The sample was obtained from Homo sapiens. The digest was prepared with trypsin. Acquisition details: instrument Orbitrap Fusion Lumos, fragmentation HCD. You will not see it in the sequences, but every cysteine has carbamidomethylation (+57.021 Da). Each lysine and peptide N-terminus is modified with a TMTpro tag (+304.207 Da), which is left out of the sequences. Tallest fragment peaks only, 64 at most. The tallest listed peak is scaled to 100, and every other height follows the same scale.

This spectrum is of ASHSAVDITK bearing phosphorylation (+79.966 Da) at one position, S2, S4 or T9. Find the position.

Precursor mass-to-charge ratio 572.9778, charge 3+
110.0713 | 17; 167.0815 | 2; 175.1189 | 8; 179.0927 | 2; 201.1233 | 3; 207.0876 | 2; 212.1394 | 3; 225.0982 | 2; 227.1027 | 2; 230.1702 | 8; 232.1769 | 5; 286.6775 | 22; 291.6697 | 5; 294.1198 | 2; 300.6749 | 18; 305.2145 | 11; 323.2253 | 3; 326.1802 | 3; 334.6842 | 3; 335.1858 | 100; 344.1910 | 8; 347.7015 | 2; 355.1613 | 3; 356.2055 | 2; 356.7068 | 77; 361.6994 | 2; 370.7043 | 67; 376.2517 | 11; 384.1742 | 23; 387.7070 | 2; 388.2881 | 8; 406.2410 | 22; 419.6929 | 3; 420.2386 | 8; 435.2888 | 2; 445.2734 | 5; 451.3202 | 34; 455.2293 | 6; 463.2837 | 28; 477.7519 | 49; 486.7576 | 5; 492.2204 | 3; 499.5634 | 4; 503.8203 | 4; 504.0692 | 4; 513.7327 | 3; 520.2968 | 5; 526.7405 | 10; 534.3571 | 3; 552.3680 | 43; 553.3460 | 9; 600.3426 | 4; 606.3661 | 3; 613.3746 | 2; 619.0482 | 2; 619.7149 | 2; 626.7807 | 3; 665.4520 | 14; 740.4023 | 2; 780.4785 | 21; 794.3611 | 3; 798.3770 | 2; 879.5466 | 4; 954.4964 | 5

The site is S4, that is, ASHS(+79.97)AVDITK. On the basis of b3++ at 300.6749, b2 at 463.2837 and b3 at 600.3426, the site that fits is S4, not S2. Compatible with b4++ at 384.1742, y2 at 552.3680 and y4 at 780.4785: S4. Not compatible: T9.

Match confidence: very strong
Peak annotations: immonium H 110.0713; internal SH-H2O 207.0876; internal SH 225.0982; b3-H2O++ 291.6697; b3++ 300.6749; whole tag 305.2145; b4-H3PO4++ 335.1858; b5-H3PO4++ 370.7043; b1 376.2517; b4++ 384.1742; b5++ 419.6929; b6-H3PO4++ 420.2386; a2 435.2888; b2-H2O 445.2734; y1 451.3202; b2 463.2837; b7-H3PO4++ 477.7519; b7++ 526.7405; y2-H2O 534.3571; y2 552.3680; b3 600.3426; y3 665.4520; b5-H3PO4 740.4023; y4 780.4785; y5 879.5466; b7-H3PO4 954.4964